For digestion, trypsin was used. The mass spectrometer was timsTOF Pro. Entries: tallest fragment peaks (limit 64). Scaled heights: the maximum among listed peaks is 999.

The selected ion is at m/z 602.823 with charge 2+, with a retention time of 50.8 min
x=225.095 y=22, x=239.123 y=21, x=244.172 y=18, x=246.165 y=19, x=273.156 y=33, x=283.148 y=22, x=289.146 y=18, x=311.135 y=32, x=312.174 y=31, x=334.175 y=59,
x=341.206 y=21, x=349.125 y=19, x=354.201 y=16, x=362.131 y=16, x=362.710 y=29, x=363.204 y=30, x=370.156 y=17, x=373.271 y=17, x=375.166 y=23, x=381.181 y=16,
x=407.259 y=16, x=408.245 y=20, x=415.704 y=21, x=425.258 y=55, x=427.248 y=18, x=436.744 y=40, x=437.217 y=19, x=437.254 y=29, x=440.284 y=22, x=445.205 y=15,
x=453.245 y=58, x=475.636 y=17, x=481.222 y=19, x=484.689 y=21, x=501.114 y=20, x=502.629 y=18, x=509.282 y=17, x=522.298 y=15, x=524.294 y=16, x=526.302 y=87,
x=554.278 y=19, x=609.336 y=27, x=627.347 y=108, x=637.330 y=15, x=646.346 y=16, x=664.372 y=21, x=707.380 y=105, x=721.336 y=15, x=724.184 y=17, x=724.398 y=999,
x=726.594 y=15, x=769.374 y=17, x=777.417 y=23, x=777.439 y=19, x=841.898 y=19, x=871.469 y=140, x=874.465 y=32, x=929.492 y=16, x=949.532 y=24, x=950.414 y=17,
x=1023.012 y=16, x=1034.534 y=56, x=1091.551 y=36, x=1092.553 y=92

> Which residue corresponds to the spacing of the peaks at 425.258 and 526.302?
The distance between the peaks is 101.044, which fits the residue mass of threonine (T), 101.048.

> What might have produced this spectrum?
* LGYFPTTIHR (99%)

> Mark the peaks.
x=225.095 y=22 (n/a), x=239.123 y=21 (n/a), x=244.172 y=18 (n/a), x=246.165 y=19 (n/a), x=273.156 y=33 (n/a), x=283.148 y=22 (n/a), x=289.146 y=18 (n/a), x=311.135 y=32 (internal YF), x=312.174 y=31 (y2), x=334.175 y=59 (b3),
x=341.206 y=21 (n/a), x=349.125 y=19 (n/a), x=354.201 y=16 (n/a), x=362.131 y=16 (n/a), x=362.710 y=29 (y6++), x=363.204 y=30 (n/a), x=370.156 y=17 (n/a), x=373.271 y=17 (n/a), x=375.166 y=23 (n/a), x=381.181 y=16 (n/a),
x=407.259 y=16 (n/a), x=408.245 y=20 (n/a), x=415.704 y=21 (n/a), x=425.258 y=55 (y3), x=427.248 y=18 (n/a), x=436.744 y=40 (n/a), x=437.217 y=19 (n/a), x=437.254 y=29 (n/a), x=440.284 y=22 (n/a), x=445.205 y=15 (n/a),
x=453.245 y=58 (n/a), x=475.636 y=17 (n/a), x=481.222 y=19 (n/a), x=484.689 y=21 (n/a), x=501.114 y=20 (n/a), x=502.629 y=18 (n/a), x=509.282 y=17 (y4-NH3), x=522.298 y=15 (n/a), x=524.294 y=16 (n/a), x=526.302 y=87 (y4),
x=554.278 y=19 (n/a), x=609.336 y=27 (y5-H2O), x=627.347 y=108 (y5), x=637.330 y=15 (n/a), x=646.346 y=16 (n/a), x=664.372 y=21 (n/a), x=707.380 y=105 (y6-NH3), x=721.336 y=15 (n/a), x=724.184 y=17 (n/a), x=724.398 y=999 (y6),
x=726.594 y=15 (n/a), x=769.374 y=17 (n/a), x=777.417 y=23 (n/a), x=777.439 y=19 (n/a), x=841.898 y=19 (n/a), x=871.469 y=140 (y7), x=874.465 y=32 (n/a), x=929.492 y=16 (n/a), x=949.532 y=24 (n/a), x=950.414 y=17 (n/a),
x=1023.012 y=16 (n/a), x=1034.534 y=56 (y8), x=1091.551 y=36 (y9), x=1092.553 y=92 (n/a)

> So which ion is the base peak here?
The identity of the m/z 724.398 peak is y6: the last 6 residues (PTTIHR), charge 1+.